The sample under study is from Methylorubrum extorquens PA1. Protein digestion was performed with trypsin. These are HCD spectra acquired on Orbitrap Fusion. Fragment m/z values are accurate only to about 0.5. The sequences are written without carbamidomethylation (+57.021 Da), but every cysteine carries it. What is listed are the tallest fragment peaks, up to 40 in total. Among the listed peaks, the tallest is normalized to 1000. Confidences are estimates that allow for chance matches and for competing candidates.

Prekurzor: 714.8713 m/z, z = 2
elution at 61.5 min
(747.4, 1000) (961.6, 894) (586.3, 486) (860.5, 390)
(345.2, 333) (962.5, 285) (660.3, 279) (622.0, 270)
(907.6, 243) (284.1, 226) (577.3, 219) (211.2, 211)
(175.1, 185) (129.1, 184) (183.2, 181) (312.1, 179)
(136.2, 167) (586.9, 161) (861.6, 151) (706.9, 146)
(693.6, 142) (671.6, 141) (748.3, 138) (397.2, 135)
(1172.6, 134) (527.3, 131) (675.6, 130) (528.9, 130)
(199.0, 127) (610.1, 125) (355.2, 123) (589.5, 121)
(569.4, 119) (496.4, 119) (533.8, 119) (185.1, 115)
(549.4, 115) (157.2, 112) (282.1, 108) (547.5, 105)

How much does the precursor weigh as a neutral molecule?
M = (m/z − 1.00728) × 2 = 1427.728 Da.

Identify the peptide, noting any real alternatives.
{"ADAPLTLSAEDIGR": 0.99}

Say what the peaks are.
157.2 (y1-H2O), 175.1 (y1), 345.2 (y3), 355.2 (b4), 569.4 (b6), 586.3 (y11²⁺), 622.0 (y12²⁺), 660.3 (y6), 747.4 (y7), 748.3 (y7 isotope), 860.5 (y8), 861.6 (y8 isotope), 961.6 (y9), 962.5 (y9 isotope)

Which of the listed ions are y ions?
y1, y3, y6, y7, y8, y9, y11 and y12.

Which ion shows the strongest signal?
Peak at m/z 747.4, assigned y7: the last 7 residues (SAEDIGR), charge 1+.

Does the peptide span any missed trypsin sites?
It has none.